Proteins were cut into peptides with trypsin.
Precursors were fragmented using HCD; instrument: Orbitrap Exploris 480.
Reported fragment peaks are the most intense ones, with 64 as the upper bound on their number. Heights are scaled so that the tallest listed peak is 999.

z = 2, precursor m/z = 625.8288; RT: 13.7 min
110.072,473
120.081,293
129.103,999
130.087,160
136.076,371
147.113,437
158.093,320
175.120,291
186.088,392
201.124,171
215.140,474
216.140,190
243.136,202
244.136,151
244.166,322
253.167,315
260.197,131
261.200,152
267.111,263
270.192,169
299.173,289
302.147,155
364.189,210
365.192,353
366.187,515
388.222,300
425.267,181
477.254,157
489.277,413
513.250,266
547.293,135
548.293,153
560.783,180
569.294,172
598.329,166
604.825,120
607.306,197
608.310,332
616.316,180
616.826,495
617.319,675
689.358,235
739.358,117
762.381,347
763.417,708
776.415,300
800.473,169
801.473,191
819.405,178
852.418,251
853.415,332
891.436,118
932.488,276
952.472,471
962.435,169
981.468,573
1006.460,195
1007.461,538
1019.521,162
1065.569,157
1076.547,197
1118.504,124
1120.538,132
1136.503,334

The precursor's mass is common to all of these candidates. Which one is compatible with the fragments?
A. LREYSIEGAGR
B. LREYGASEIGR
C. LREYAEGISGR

LREYAEGISGR, option C. A count of matched b and y ions gives 8 for A, 8 for B and 12 for C.

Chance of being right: 0.99
Labelled peaks: 617.32 = parent-NH3 2+; 981.47 = y9; 616.83 = parent-H2O 2+; 489.28 = y5; 136.08 = imm(Y); 762.38 = b6; 158.09 = y1-NH3; 253.17 = b2-NH3; 175.12 = y1; 932.49 = b8; 852.42 = y8; 689.36 = y7; 1076.55 = b10; 616.32 = b5-NH3; 560.78 = y10-NH3 2+; 819.41 = b7; 569.29 = y10 2+; 270.19 = b2; 1019.52 = b9; 302.15 = y3-NH3; 1120.54 = y10-NH3